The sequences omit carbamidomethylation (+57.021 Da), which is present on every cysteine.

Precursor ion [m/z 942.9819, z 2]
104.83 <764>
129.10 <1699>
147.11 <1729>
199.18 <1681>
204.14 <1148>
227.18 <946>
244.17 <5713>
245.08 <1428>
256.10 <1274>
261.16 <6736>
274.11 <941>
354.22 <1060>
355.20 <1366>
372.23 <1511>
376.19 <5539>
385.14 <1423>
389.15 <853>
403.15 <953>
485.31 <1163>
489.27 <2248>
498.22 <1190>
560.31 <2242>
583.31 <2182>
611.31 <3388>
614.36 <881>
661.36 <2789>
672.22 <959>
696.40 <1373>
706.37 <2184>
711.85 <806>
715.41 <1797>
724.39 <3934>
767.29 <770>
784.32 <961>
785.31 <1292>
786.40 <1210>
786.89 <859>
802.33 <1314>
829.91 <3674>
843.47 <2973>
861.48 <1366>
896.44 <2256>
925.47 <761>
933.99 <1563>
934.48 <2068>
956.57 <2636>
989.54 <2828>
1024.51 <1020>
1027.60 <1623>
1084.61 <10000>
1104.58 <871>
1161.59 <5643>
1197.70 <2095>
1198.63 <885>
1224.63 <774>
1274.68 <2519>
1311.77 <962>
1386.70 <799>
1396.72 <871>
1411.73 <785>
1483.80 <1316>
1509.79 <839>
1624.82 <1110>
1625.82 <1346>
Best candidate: GTDENGNIGAIQTEIQPK (0.99)
Modifications: none
Molecular formula: C78H129N23O31
Monoisotopic mass: 1883.9225 Da
Precursor error: +14.2 ppm
From protein: Penicillin-binding protein (CKN69_12300, A0A7Z8CXM4)
Organism: Carnobacterium divergens
Annotation: 129.10 -> y1-H2O, 147.11 -> y1, 244.17 -> y2, 256.10 -> b3-H2O, 274.11 -> b3, 354.22 -> y3-H2O, 355.20 -> y3-NH3, 372.23 -> y3, 385.14 -> b4-H2O, 403.15 -> b4, 485.31 -> y4, 614.36 -> y5, 715.41 -> y6, 784.32 -> b8-NH3, 843.47 -> y7, 1027.60 -> y9, 1084.61 -> y10, 1197.70 -> y11

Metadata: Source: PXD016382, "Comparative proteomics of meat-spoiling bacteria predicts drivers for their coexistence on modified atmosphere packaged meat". Sample conditions: material: bacterial cells; medium: meat simulation medium; time: exponential growth phase. Proteins were cut into peptides with trypsin. Acquisition: HCD on Q Exactive HF-X.